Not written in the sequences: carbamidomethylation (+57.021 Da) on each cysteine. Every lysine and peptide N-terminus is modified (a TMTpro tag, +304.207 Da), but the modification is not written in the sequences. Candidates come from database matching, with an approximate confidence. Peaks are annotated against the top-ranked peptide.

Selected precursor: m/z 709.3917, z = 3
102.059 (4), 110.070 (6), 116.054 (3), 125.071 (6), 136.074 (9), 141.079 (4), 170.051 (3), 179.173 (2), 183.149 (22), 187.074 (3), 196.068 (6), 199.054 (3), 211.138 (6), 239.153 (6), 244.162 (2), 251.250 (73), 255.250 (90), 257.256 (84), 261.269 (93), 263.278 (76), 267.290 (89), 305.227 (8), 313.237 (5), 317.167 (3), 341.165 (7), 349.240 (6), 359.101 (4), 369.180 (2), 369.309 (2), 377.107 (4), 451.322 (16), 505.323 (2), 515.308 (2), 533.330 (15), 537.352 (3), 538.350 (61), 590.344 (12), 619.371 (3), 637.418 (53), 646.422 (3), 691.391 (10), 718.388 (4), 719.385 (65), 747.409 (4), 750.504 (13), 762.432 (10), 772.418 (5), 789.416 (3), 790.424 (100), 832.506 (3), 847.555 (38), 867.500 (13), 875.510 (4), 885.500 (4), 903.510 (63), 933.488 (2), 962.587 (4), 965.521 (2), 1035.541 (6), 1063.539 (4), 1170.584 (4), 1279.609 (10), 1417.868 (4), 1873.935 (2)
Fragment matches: 790.42: b5, 719.39: b4, 903.51: b6, 538.35: y2, 637.42: y3, 847.56: y5, 451.32: y1, 533.33: b2, 750.50: y4, 590.34: b3, 762.43: a5, 1279.61: b9, 691.39: a4, 1035.54: a7, 772.42: b5-H2O, 962.59: y6, 885.50: b6-H2O, 875.51: a6, 1063.54: b7, 505.32: a2, 515.31: b2-H2O
Possible identities:
* EVGEALCTDPLVSK (high)
Mods: only the fixed ones; Elemental formula: C80[13C]14H158N18[15N]4O30S; Calculated monoisotopic mass: 2125.1586 Da; Intensity explained: 42%; Bonds covered: 12 of 13; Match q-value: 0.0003; Order not shown by the fragments: E1-V2

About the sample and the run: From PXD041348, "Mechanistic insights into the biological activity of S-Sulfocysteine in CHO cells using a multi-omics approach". Taxon: Cricetulus griseus. Conditions of this sample: run type: fraction series; strain: CHO-K1 GS; material: cells; extract: tryptic peptides, high pH reversed-phase fraction; fraction: fraction 2. For digestion, trypsin was used. Spectra were acquired on timsTOF Pro.